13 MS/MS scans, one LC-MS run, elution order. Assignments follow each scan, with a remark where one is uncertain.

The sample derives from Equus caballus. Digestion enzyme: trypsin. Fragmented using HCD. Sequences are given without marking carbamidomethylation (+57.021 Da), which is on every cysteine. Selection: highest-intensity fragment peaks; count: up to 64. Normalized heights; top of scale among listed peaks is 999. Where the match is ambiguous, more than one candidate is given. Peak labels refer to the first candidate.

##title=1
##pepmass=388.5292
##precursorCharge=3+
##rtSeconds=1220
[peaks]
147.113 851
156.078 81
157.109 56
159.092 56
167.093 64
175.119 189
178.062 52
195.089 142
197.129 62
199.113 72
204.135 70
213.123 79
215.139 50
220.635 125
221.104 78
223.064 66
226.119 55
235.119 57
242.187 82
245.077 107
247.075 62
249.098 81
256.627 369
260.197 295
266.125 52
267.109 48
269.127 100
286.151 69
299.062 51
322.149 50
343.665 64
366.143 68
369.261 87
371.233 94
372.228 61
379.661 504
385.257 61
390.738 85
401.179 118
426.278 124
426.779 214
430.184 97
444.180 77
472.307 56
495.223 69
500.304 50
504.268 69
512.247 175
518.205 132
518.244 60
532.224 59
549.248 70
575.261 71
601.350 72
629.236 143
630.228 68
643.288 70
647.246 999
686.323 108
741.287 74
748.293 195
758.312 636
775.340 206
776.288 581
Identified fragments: none made
Suggested sequence: no confident match

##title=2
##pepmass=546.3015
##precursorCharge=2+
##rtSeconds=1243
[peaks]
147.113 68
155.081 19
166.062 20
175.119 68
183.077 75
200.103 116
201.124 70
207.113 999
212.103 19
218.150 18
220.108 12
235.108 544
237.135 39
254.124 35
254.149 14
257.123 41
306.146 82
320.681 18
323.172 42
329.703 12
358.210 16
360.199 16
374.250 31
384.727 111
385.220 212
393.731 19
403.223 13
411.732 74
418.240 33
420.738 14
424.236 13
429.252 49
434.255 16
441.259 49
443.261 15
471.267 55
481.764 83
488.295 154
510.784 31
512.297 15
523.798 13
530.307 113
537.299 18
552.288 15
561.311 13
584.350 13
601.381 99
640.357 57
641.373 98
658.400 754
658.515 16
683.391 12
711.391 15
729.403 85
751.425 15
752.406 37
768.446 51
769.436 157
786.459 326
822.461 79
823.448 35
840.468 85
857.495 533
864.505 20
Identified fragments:
y1 147.11
y2 218.15
y3 374.25
y4 488.30
y5 601.38
y6 658.40
y6^2+ 329.70
y7 786.46
y7^2+ 393.73
y8 857.50
y8^2+ 429.25
y9^2+ 510.78
b2 235.11
b3 306.15
y2-17 201.12
y4-17 471.27
y5-17 584.35
y6-17 641.37
y7-17 769.44
y7-17^2+ 385.22
y8-17 840.47
y8-17^2+ 420.74
a2 207.11
prec-18^2+ 537.30
internal AQ 200.10
internal AQG 257.12
internal GINR 441.26
Suggested sequence: AYAQGINRAK
Probability: 99%
Could also be: n/a
Monoisotopic mass: 1090.5883 Da
Precursor mass error: +0.1 ppm
Share of listed intensity explained: 78%
Taxon: Equus caballus

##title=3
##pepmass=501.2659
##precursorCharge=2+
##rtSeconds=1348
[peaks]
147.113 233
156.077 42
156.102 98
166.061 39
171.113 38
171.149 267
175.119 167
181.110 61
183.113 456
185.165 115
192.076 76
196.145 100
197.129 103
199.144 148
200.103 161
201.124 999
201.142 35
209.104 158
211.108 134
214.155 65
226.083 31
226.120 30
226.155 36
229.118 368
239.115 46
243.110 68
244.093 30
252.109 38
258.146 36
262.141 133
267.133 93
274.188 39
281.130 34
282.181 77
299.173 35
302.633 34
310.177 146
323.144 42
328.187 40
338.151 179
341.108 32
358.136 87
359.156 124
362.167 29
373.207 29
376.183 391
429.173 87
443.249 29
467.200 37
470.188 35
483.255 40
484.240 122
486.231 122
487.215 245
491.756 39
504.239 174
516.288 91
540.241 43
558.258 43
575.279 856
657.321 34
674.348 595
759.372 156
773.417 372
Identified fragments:
y1 147.11
y2 262.14
y3 376.18
y4 504.24
y5 575.28
y6 674.35
y7 773.42
b2 229.12
b3 328.19
y3-17 359.16
y4-18 486.23
y4-17 487.22
y5-17 558.26
y6-17 657.32
b2-18 211.11
b3-18 310.18
a2 201.12
internal VA 171.11
internal VV-28 171.15
internal VV 199.14
internal AQ 200.10
internal QN 243.11
internal VAQ 299.17
internal QND 358.14
internal AQND 429.17
Suggested sequence: EVVVAQNDK
Probability: 99%
Could also be: n/a
Monoisotopic mass: 1000.5189 Da
Precursor mass error: -1.7 ppm
Share of listed intensity explained: 67%
Taxon: Equus caballus

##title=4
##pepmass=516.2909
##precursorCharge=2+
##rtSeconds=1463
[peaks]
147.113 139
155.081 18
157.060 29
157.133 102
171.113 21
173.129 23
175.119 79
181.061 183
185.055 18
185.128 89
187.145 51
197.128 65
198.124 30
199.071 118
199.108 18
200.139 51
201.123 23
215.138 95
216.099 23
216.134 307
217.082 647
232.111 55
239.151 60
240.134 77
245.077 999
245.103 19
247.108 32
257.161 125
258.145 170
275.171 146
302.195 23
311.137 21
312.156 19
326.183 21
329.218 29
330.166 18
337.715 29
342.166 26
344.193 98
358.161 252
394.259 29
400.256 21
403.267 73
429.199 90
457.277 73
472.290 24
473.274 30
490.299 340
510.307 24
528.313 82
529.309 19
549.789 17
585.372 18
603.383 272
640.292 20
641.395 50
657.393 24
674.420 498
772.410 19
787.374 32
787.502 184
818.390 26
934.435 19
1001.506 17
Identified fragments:
y1 147.11
y2 275.17
y3 403.27
y4 490.30
y5 603.38
y5^2+ 302.20
y6 674.42
y6^2+ 337.72
y7 787.50
y7^2+ 394.26
b2 245.08
b3 358.16
b4 429.20
y2-18 257.16
y2-17 258.15
y4-18 472.29
y4-17 473.27
y5-18 585.37
y6-17 657.39
a2 217.08
a3 330.17
internal LA-28 157.13
internal IS-28 173.13
internal LA 185.13
internal SK-18 198.12
internal IS 201.12
internal SK 216.13
internal SKQ-18 326.18
internal ISK 329.22
internal SKQ 344.19
internal AISK 400.26
internal ISKQ 457.28
Suggested sequence: DELAISKQK
Probability: 99%
Could also be: n/a
Monoisotopic mass: 1030.5659 Da
Precursor mass error: +1.3 ppm
Share of listed intensity explained: 78%
Taxon: Equus caballus

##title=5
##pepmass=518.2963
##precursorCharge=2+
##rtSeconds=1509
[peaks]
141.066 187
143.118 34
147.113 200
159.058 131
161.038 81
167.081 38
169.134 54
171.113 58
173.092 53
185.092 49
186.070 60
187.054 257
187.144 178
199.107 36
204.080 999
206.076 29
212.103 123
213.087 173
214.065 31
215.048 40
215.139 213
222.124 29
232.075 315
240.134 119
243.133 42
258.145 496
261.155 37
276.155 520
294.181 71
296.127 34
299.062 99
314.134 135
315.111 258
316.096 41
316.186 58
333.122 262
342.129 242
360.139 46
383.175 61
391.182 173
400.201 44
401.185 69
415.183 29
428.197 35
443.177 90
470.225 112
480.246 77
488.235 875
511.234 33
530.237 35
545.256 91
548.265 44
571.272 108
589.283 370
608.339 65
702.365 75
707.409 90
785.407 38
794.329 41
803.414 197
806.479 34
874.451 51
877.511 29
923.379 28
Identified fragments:
y1 147.11
y2 294.18
y4 480.25
y5 608.34
y6 707.41
y7 806.48
y8 877.51
b2-18 141.07
b3-18 212.10
Suggested sequence: GTAVVKGEFK
Probability: 90%
Could also be: n/a
Monoisotopic mass: 1034.5760 Da
Precursor mass error: +1.9 ppm
Share of listed intensity explained: 10%
Taxon: Equus caballus
Likely also present: CATITPDEK, charge 2, m/z 517.74; its peaks: b2 232.08, y2 276.16, b3 333.12, y3 391.18, y4 488.24, y5 589.28, y6 702.37, y7 803.41, y8 874.45

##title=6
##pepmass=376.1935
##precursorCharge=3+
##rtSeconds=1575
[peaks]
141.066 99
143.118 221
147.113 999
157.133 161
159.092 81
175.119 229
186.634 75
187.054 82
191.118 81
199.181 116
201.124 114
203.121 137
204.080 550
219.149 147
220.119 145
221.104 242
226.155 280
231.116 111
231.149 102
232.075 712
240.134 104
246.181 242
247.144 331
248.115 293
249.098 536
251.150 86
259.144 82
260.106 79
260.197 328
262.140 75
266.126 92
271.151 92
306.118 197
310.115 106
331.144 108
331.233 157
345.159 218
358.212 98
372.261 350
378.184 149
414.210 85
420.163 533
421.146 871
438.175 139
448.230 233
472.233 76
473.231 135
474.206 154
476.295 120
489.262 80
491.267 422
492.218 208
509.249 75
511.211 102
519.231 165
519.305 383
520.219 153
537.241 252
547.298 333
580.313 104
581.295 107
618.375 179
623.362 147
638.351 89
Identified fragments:
y1 147.11
y2 260.20
y3 331.23
y4 491.27
b2 266.13
b4 438.18
b5 537.24
b2-18 248.12
b2-17 249.10
b3-17 306.12
b4-18 420.16
b4-17 421.15
b5-18 519.23
b5-17 520.22
a5 509.25
internal HGD 310.12
internal VCA 331.14
internal CAI 345.16
internal DVVC 474.21
Suggested sequence: QHGDVVCAIK
Probability: 99%
Could also be: n/a
Monoisotopic mass: 1125.5601 Da
Precursor mass error: -1.2 ppm
Share of listed intensity explained: 43%
Taxon: Equus caballus

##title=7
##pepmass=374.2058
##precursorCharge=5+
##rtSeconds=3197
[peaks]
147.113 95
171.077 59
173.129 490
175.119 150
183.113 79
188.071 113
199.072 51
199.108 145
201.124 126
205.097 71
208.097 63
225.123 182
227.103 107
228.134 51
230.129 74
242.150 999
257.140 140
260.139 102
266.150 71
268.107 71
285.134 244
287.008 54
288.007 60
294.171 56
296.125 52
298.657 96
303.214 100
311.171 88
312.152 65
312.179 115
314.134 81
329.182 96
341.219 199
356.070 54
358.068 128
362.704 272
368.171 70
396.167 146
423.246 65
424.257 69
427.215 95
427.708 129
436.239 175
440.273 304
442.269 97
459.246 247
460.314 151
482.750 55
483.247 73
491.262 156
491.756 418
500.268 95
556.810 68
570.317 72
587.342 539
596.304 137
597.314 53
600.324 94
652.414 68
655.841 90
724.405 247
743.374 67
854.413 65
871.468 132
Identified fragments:
y1 147.11
y2 303.21
y3 440.27
y4 587.34
y4^2+ 294.17
y5 724.41
y5^2+ 362.70
y6 871.47
y6^2+ 436.24
y7^2+ 500.27
y8^2+ 556.81
y9^2+ 600.32
b2 242.15
b3 341.22
b4 442.27
y3-17 423.25
y4-17 570.32
y7-17^2+ 491.76
y10-18^2+ 655.84
b2-17 225.12
b4-18 424.26
internal VT-28 173.13
internal VT-18 183.11
internal TP 199.11
internal VT 201.12
internal PE 227.10
internal QV 228.13
internal FH-28 257.14
internal FH 285.13
internal PES-18 296.13
internal QVT-18 311.17
internal PES 314.13
internal QVT 329.18
Suggested sequence: IQVTPESLQFHFHRK
Probability: 99%
Could also be: n/a
Monoisotopic mass: 1865.9901 Da
Precursor mass error: +1.4 ppm
Share of listed intensity explained: 68%

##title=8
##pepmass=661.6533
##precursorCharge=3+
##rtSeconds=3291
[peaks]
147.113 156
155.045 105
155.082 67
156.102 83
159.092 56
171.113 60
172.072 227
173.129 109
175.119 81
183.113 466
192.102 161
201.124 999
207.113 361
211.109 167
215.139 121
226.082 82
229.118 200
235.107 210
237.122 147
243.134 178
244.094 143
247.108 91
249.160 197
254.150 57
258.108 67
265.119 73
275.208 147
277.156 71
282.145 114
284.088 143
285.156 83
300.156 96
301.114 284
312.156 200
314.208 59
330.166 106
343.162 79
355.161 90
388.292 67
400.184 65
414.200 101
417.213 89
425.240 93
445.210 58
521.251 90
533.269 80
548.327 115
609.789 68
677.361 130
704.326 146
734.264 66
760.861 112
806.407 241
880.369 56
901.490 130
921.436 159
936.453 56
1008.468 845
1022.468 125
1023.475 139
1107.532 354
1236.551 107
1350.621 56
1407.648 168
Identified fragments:
y1 147.11
y2 275.21
y3 388.29
y4 548.33
y5 677.36
y6 806.41
y7 921.44
y8 1008.47
y9 1107.53
y11 1350.62
y12 1407.65
y12^2+ 704.33
y13^2+ 760.86
b2 229.12
b3 300.16
y10-18^2+ 609.79
b2-18 211.11
b3-18 282.15
b4-18 445.21
a2 201.12
internal VA 171.11
internal GN 172.07
internal AY-28 207.11
internal NE-18 226.08
internal AY 235.11
internal NE 244.09
internal YL-28 249.16
internal YL 277.16
internal LGN 285.16
internal GNE 301.11
internal NEV 343.16
internal GNEV 400.18
internal LGNE 414.20
Suggested sequence: EVAYLGNEVSDEECLKK
Probability: 99%
Could also be: n/a
Monoisotopic mass: 1981.9303 Da
Precursor mass error: +3.9 ppm
Share of listed intensity explained: 65%

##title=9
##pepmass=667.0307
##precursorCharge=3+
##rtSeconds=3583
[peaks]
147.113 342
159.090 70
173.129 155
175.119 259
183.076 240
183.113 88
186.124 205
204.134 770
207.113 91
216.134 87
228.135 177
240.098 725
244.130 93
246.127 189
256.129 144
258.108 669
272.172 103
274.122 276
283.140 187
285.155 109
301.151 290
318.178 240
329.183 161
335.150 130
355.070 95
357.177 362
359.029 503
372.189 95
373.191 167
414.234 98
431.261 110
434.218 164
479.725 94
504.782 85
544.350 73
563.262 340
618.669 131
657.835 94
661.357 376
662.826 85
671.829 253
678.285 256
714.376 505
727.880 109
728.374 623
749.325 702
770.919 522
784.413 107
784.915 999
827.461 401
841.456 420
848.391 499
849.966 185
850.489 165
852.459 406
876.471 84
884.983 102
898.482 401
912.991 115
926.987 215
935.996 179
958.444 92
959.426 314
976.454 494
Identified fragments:
y1 147.11
y2 204.13
y3 318.18
y4 431.26
y4^2+ 216.13
y5 544.35
b8 852.46
b9^2+ 504.78
b12^2+ 671.83
b13^2+ 728.37
b14^2+ 784.92
b15^2+ 841.46
b16^2+ 898.48
b17^2+ 926.99
y2-18 186.12
y3-17 301.15
y4-17 414.23
b12-18^2+ 662.83
prec-17^3+ 661.36
internal LNG 285.16
Suggested sequence: GAPERILDRCSSILLNGK
Probability: 99%
Could also be: n/a
Monoisotopic mass: 1998.0680 Da
Precursor mass error: +1.1 ppm
Share of listed intensity explained: 37%
Taxon: Equus caballus

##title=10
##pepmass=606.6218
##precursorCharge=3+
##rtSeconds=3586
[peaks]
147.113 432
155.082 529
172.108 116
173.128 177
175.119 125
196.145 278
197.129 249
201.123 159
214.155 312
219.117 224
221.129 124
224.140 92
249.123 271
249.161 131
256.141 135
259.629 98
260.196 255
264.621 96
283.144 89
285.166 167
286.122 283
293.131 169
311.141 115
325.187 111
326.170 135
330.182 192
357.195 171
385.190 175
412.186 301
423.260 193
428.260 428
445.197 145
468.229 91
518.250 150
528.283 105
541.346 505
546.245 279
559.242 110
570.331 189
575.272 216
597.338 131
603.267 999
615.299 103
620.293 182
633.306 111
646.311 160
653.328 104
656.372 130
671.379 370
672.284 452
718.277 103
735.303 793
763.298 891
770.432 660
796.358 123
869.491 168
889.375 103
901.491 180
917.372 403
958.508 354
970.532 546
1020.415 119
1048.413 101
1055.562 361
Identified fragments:
y1 147.11
y2 260.20
y3 423.26
y4 570.33
y5 671.38
y7 901.49
y8 958.51
y9 1055.56
y9^2+ 528.28
b2 285.17
b3 445.20
b4 546.25
b5 603.27
b6 763.30
b8 917.37
b9 1048.41
b4-18^2+ 264.62
b5-18^2+ 293.13
a4 518.25
a5 575.27
a6 735.30
a8 889.38
a9 1020.42
internal PG 155.08
internal VT-28 173.13
internal VT 201.12
internal TF-28 221.13
internal TF 249.12
internal FY-28 283.14
internal PGM 286.12
internal FY 311.14
internal PGMV 385.19
internal TFY 412.19
internal PGMVTF 633.31
Suggested sequence: RQCTGCPGMVTFYIK
Probability: 99%
Could also be: n/a
Monoisotopic mass: 1816.8423 Da
Precursor mass error: +0.7 ppm
Share of listed intensity explained: 60%

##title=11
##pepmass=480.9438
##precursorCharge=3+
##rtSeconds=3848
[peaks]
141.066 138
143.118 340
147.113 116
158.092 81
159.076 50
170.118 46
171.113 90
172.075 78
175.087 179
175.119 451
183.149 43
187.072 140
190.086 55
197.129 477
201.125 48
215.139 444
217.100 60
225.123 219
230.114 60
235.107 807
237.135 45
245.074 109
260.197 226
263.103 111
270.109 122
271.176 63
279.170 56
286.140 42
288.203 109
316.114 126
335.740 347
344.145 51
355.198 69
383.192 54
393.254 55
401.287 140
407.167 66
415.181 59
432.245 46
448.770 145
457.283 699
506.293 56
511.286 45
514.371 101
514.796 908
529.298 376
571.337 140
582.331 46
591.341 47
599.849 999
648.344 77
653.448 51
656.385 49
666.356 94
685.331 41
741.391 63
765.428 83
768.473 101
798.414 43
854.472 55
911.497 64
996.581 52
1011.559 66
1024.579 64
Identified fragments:
y1 175.12
y2 288.20
y3 401.29
y4 514.37
y5^2+ 335.74
y6^2+ 393.25
y7^2+ 457.28
y8^2+ 514.80
y9^2+ 571.34
y10^2+ 599.85
y11^2+ 656.39
y1-17 158.09
y2-17 271.18
y5-17 653.45
y6-17 768.47
y7-17^2+ 448.77
y8-17 1011.56
y10-17^2+ 591.34
b2-18 225.12
a2 215.14
internal LG-28 143.12
internal LG 171.11
internal GLD 286.14
Suggested sequence: ELGLDQDRIIIR
Probability: 99%
Could also be: n/a
Monoisotopic mass: 1439.8096 Da
Precursor mass error: -0.0 ppm
Share of listed intensity explained: 55%
Taxon: Equus caballus
Likely also present: DFADEVVHPGDLK, charge 3, m/z 481.24; its peaks: y1 147.11, y2 260.20, b2 263.10, y4 432.25, y5 529.30, y6 666.36, y7 765.43

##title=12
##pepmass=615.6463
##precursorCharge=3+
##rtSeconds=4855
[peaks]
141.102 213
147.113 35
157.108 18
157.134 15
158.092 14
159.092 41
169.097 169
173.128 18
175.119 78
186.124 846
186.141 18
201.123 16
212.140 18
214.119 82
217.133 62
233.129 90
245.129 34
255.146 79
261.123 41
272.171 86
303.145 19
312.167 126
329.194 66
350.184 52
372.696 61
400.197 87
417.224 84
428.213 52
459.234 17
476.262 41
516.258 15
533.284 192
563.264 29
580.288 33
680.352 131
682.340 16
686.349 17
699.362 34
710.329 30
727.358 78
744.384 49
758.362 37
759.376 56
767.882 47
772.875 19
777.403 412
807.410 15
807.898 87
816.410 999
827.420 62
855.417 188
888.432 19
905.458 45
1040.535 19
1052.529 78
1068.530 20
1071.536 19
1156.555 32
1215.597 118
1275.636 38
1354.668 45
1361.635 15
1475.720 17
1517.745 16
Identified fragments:
y1 175.12
y2 272.17
y3 329.19
y4 476.26
y5 533.28
y6 680.35
y7 777.40
y8 905.46
y9 1052.53
y10 1215.60
y11^2+ 686.35
y12^2+ 767.88
y13^2+ 816.41
b2 214.12
b8 1068.53
y1-18 157.11
y1-17 158.09
y2-17 255.15
y3-17 312.17
y4-17 459.23
y5-17 516.26
y8-17 888.43
y11-17 1354.67
y12-17 1517.75
y12-17^2+ 759.38
y13-17^2+ 807.90
a2 186.12
a8 1040.54
internal PF-28 217.13
internal PY-28 233.13
internal PF 245.13
internal PY 261.12
internal PYR 417.22
internal PYRY 580.29
internal PYRYF 727.36
internal PYRYFQ 855.42
Suggested sequence: NVPYRYFQPFGFGPR
Probability: 99%
Could also be: n/a
Monoisotopic mass: 1843.9158 Da
Precursor mass error: +0.7 ppm
Share of listed intensity explained: 78%
Taxon: Equus caballus

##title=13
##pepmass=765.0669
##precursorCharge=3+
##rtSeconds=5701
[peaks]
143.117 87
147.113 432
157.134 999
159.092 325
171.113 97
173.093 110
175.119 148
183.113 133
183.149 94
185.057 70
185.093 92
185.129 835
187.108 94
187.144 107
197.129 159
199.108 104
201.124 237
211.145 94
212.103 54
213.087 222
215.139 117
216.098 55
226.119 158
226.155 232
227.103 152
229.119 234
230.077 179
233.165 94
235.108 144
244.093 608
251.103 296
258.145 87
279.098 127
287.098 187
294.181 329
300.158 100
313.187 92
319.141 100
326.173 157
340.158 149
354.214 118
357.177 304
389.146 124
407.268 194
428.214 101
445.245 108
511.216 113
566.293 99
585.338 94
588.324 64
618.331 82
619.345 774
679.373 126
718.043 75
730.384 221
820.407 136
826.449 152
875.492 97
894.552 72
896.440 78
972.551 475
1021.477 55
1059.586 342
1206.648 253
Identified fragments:
y1 147.11
y2 294.18
y3 407.27
y5 619.35
y7 875.49
y8 972.55
y9 1059.59
y10 1206.65
y14^2+ 820.41
b2 185.13
y6-17 730.38
a2 157.13
internal SP 185.09
internal ID-28 201.12
internal PD 213.09
internal DQ-28 216.10
internal QP 226.12
internal PK 226.16
internal ID 229.12
internal DN 230.08
internal FS 235.11
internal DQ 244.09
internal DNG 287.10
internal AID 300.16
internal SPK 313.19
internal NGF 319.14
internal PDL 326.17
internal PKQ 354.21
internal IDQ 357.18
internal AIDQ 428.21
internal PKQPD 566.29
internal PKQPDL 679.37
Suggested sequence: LAIDQIDNGFFSPKQPDLFK
Probability: 99%
Could also be: n/a
Monoisotopic mass: 2292.1790 Da
Precursor mass error: -0.1 ppm
Share of listed intensity explained: 70%
Taxon: Equus caballus